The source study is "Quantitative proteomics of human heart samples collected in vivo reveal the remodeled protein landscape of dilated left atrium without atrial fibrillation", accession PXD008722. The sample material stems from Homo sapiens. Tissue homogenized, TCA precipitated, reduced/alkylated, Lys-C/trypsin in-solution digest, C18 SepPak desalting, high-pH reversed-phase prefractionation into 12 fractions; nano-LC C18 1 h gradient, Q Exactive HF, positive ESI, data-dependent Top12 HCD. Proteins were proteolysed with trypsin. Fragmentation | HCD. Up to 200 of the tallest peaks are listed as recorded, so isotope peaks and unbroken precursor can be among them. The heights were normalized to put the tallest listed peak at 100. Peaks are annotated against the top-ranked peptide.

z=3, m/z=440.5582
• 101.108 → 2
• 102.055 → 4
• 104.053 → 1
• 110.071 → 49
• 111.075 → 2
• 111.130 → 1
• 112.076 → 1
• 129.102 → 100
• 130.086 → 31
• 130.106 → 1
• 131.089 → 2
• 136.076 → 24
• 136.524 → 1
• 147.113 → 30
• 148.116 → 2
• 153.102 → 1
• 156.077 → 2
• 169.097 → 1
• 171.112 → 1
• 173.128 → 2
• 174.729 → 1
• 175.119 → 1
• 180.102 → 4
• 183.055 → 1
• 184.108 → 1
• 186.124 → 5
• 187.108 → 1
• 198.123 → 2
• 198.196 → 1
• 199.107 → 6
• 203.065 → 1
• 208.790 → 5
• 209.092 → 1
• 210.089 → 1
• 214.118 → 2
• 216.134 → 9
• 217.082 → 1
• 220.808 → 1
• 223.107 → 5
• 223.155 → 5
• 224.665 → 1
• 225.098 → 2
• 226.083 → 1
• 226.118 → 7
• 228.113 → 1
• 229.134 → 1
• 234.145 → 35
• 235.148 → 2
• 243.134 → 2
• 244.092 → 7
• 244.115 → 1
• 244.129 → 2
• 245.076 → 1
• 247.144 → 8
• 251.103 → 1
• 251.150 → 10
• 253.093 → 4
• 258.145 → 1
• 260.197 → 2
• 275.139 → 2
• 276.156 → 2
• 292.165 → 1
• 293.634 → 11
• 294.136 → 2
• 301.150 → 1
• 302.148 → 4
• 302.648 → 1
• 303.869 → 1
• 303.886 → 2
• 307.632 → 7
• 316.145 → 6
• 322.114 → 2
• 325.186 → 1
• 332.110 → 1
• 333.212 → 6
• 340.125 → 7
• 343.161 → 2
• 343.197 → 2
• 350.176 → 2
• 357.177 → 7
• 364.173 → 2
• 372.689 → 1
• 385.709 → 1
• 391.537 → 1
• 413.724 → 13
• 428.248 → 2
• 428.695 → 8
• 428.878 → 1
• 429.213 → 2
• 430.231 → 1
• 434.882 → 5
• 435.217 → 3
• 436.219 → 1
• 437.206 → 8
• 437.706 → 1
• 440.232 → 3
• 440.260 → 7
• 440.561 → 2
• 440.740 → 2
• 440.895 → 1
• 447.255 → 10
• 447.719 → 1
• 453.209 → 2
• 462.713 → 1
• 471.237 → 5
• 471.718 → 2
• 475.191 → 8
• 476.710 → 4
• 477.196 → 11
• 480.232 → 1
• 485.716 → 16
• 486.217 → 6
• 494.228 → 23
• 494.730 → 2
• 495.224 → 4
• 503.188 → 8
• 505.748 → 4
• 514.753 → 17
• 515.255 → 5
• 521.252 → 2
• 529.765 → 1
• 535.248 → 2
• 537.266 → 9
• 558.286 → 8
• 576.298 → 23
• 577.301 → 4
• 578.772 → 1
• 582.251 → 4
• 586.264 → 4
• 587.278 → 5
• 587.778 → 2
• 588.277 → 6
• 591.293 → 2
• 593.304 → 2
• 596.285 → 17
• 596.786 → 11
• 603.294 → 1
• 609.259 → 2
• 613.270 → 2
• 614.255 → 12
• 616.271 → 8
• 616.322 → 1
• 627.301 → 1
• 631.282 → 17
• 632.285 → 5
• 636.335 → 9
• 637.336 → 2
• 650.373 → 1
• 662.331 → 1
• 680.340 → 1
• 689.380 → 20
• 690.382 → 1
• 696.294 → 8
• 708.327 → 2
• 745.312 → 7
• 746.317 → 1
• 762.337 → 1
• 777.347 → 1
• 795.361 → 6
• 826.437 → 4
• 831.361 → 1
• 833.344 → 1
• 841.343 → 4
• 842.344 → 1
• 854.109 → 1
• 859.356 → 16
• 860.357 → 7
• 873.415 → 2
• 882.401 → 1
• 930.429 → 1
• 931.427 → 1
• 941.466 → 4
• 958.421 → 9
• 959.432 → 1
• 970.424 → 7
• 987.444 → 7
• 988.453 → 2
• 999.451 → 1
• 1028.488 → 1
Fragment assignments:
  147.113 y1
  234.145 y2
  333.212 y3
  447.255 y4
  576.298 y5
  689.380 y6
  826.437 y7
  413.724 y7^2
  941.466 y8
  471.237 y8^2
  514.753 y9^2
  596.285 y10^2
  292.165 b2
  494.228 b4
  631.282 b5
  316.145 b5^2
  372.689 b6^2
  873.415 b7
  437.206 b7^2
  987.444 b8
  587.278 b10^2
  129.102 y1-18
  130.086 y1-17
  216.134 y2-18
  430.231 y4-17
  558.286 y5-18
  505.748 y9-18^2
  275.139 b2-17
  477.196 b4-17
  613.270 b5-18
  614.255 b5-17
  307.632 b5-17^2
  364.173 b6-17^2
  428.695 b7-17^2
  970.424 b8-17
  485.716 b8-17^2
  535.248 b9-17^2
  101.108 a1
  434.882 precursor-17^3
  169.097 internal-VS-18
  186.124 internal-NV-28
  187.108 internal-VS
  203.065 internal-SD
  214.118 internal-NV
  223.107 internal-YS-28
  223.155 internal-HL-28
  225.098 internal-DH-28
  226.083 internal-EN-18
  243.134 internal-LE
  244.092 internal-EN
  251.103 internal-YS
  251.150 internal-HL
  253.093 internal-DH
  301.150 internal-NVS
  322.114 internal-SDH-18
  340.125 internal-SDH
  343.161 internal-ENV
  357.177 internal-LEN
  453.209 internal-SDHL
  503.188 internal-YSDH
  102.055 E immonium
  110.071 H immonium
  136.076 Y immonium
  111.075 H immonium+i
  130.106 y1-18+i
  131.089 y1-17+i
  148.116 y1+i
  235.148 y2+i
  435.217 precursor-17^3+i
  437.706 b7^2+i
  486.217 b8-17^2+i
  515.255 y9^2+i
  577.301 y5+i
  587.778 b10^2+i
  596.786 y10^2+i
  632.285 b5+i
  690.382 y6+i
  988.453 b8+i
Peptide candidates: {"KYSDHLENVSK": 0.99}
Modified residues: none; Chemical formula: C57H90N16O20; Calculated mass: 1318.6517 Da; Error: +0.8 ppm; Explained intensity: 71%; Cleavages seen: 10 of 10; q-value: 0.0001; Source protein: Tripartite motif-containing protein 55 (TRIM55, Q9BYV6); Position in protein: 250-260; Taxon: Homo sapiens; Precursor neutral mass: 1318.653 Da; Residues whose order the peaks leave open: none